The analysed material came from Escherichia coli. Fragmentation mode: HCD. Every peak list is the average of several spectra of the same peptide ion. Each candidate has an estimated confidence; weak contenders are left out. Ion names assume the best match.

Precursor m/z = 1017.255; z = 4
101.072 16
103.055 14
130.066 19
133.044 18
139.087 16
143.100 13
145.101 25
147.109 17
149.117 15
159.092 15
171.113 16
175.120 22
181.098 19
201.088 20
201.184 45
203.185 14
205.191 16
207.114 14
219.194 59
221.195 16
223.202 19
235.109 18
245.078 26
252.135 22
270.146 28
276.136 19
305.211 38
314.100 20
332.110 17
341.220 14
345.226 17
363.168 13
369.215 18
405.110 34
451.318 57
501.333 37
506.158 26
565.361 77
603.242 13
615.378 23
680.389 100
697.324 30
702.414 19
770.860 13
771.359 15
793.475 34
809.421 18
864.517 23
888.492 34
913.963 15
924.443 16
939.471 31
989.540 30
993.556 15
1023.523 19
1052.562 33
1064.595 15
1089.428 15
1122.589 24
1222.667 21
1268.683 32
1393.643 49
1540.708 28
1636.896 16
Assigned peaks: 451.318 = y1, 565.361 = y2, 680.389 = y3, 793.475 = y4, 864.517 = y5, 993.556 = y6, 1064.595 = y7, 1268.683 = y9, 1636.896 = y13, 501.333 = b2, 615.378 = b3, 702.414 = b4, 888.492 = b5, 989.540 = b6, 1393.643 = b9, 1540.708 = b10, 252.135 = int. PTA-H2O, 270.146 = int. PTA, 276.136 = int. GFA, 314.100 = int. DES-H2O, 332.110 = int. DES, 363.168 = int. SFQ, 369.215 = int. PTAV, 405.110 = int. C[Carbamidomethyl]ED, 506.158 = int. TC[Carbamidomethyl]ED, 101.072 = imm Q, 133.044 = imm C(cam), 159.092 = imm W, 305.211 = whole tag
Possible sequences:
1. [iTRAQ8plex]-PVNSWTC[Carbamidomethyl]EDFLAVDESFQPTAVGFAEALN[Deamidated]NK[iTRAQ8plex]	very likely, 95%
Elemental formula: C168[13C]14H273N43[15N]2O58S
Calculated monoisotopic mass: 4064.9927 Da
Backbone bonds with an ion: 16 of 30
Source protein: Acid stress chaperone HdeA (hdeA, P0AES9)
Location: 33-63